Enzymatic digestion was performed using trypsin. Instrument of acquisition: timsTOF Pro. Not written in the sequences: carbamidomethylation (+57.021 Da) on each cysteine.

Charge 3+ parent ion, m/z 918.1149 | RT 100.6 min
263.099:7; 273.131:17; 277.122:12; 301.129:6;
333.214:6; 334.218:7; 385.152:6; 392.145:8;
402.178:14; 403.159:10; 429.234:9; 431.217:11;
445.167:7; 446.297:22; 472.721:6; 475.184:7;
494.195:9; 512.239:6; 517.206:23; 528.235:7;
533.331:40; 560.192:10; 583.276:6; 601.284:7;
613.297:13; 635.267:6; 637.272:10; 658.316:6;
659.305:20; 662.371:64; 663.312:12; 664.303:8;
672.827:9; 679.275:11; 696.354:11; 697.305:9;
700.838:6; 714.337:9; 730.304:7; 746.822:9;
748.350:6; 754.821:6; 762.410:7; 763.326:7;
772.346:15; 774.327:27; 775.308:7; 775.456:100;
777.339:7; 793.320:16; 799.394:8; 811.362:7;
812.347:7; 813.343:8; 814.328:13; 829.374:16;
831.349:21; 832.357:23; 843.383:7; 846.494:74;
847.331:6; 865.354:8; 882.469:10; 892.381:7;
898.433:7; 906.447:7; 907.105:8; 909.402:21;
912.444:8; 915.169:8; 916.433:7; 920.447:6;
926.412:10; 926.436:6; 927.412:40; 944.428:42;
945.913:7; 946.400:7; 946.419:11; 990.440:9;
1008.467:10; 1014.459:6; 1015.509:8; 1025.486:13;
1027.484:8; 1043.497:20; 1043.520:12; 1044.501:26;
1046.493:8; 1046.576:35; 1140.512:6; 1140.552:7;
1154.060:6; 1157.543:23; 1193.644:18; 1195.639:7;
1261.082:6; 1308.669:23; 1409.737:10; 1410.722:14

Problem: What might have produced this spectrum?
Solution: TLDTNNDGLVNWTDFEAAIESIVSK (0.99)

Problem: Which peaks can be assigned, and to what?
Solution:
* 333.21 = y3 +VSK
* 446.30 = y4 +I
* 533.33 = y5 +S
* 662.37 = y6 +E
* 775.46 = y7 +I
* 846.49 = y8 +A
* 1046.58 = y10 +EA
* 1193.64 = y11 +F
* 1308.67 = y12 +D
* 431.22 = b4
* 659.31 = b6 +NN
* 774.33 = b7 +D
* 831.35 = b8 +G
* 944.43 = b9 +L
* 1043.50 = b10 +V
* 1157.54 = b11 +N
* 696.35 = y13-H2O++
* 1261.08 = y23-NH3++
* 528.24 = b5-NH3
* 813.34 = b8-H2O
* 814.33 = b8-NH3
* 927.41 = b9-NH3
* 1025.49 = b10-H2O
* 1140.51 = b11-NH3
* 916.43 = a9
* 1015.51 = a10
* 912.44 = precursor-NH3+++
* 301.13 = int. NW
* 385.15 = int. WTD-H2O
* 392.15 = int. DFE
* 402.18 = int. NWT
* 403.16 = int. WTD
* 429.23 = int. ESIV
* 445.17 = int. DTNN
* 517.21 = int. NWTD
* 1044.50 = b10 isotope

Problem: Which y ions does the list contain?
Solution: y3, y4, y5, y6, y7, y8, y10, y11 and y12.